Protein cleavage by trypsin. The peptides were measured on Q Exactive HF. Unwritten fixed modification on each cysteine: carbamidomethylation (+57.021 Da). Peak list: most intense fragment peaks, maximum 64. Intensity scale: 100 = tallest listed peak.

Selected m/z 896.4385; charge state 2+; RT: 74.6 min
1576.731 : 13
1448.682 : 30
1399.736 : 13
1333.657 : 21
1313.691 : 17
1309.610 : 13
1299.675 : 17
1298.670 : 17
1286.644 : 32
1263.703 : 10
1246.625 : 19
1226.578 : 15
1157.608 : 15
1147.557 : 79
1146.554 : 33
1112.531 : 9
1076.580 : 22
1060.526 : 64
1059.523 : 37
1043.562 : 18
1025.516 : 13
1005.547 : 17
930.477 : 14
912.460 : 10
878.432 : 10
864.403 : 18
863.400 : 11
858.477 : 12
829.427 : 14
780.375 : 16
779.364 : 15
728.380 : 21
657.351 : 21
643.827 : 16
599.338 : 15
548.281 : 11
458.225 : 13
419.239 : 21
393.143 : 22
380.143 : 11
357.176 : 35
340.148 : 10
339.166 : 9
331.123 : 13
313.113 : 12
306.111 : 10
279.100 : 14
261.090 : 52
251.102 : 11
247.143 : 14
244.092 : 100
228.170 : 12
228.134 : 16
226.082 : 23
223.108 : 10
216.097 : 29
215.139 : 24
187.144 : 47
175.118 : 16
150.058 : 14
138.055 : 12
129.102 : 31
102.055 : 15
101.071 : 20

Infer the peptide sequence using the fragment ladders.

With m/z 896.4385 and charge 2+, the precursor has a neutral mass of 1790.862 Da.

Beginning at water plus a proton (19.018), read the y ions from the C-terminus:
y1 150.058: +131.040 = M
y2 279.100: +129.042 = E
y3 393.143: +114.043 = N
What remains between the final y ion and the whole peptide (MH+)? 1398.73 = a gap, not read here

b-ion ladder, read starting at the N-terminus, from a single proton (1.007):
b2 228.170: +227.163 = a gap (could be K + V, in either order)
b 599.338: +371.168 = a gap, not read here
b 728.380: +129.042 = E
b 829.427: +101.047 = T
b 930.477: +101.050 = T
b 1043.562: +113.085 = L/I
b 1157.608: +114.046 = N
b 1286.644: +129.036 = E
b 1399.736: +113.092 = L/I
Remaining mass between the last b ion and MH+ - H2O: 374.12 = a gap, not read here

These singly charged ions give only part of the sequence: [227.163][371.168]ETTLNELNEM. L is written for L/I.

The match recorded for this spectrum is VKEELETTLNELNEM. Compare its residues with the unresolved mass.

VK weighs 227.163, for the gap of 227.163.
EEL weighs 371.169, for the gap of 371.168.
Calculated mass 1790.861 Da; observed 1790.862 Da.

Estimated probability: 0.99
Assigned peaks: 102.055 (imm. E), 150.058 (y1), 228.170 (b2), 261.090 (y2-H2O), 279.100 (y2), 339.166 (internal LNE-H2O), 357.176 (internal LNE), 393.143 (y3), 458.225 (internal TLNE), 599.338 (b5), 643.827 (b11^2), 728.380 (b6), 829.427 (b7), 912.460 (b8-H2O), 930.477 (b8), 1043.562 (b9), 1157.608 (b10), 1286.644 (b11), 1399.736 (b12)